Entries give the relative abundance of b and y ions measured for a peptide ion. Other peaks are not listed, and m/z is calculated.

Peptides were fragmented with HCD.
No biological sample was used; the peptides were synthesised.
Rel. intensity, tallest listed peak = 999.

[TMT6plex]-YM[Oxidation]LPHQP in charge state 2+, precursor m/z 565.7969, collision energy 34
116.071,70 [y(1)]
244.129,70 [y(2)]
381.188,50 [y(3)]
393.234,90 [b(1)]
444.236,999 [b(5)(2+)]
478.241,40 [y(4)]
508.265,979 [b(6)(2+)]
540.269,370 [b(2)]
653.353,799 [b(3)]
750.406,60 [b(4)]
887.465,410 [b(5)]

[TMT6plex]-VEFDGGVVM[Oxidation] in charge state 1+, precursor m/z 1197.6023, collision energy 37
166.053,40 [y(1)]
265.122,30 [y(2)]
329.239,420 [b(1)]
458.281,689 [b(2)]
605.350,200 [b(3)]
720.377,999 [b(4)]
777.398,310 [b(5)]
834.419,969 [b(6)]
933.488,519 [b(7)]
1032.556,120 [b(8)]

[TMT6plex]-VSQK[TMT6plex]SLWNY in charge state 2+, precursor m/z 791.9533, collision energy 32
182.081,20 [y(1)]
296.124,70 [y(2)]
329.239,350 [b(1)]
416.271,110 [b(2)]
451.297,170 [b(4)(2+)]
482.203,30 [y(3)]
494.813,350 [b(5)(2+)]
544.329,80 [b(3)]
551.355,849 [b(6)(2+)]
595.287,20 [y(4)]
644.395,749 [b(7)(2+)]
701.416,999 [b(8)(2+)]
901.587,60 [b(4)]
988.619,110 [b(5)]
1039.577,90 [y(6)]
1101.703,130 [b(6)]
1167.636,50 [y(7)]
1254.668,280 [y(8)]
1287.782,40 [b(7)]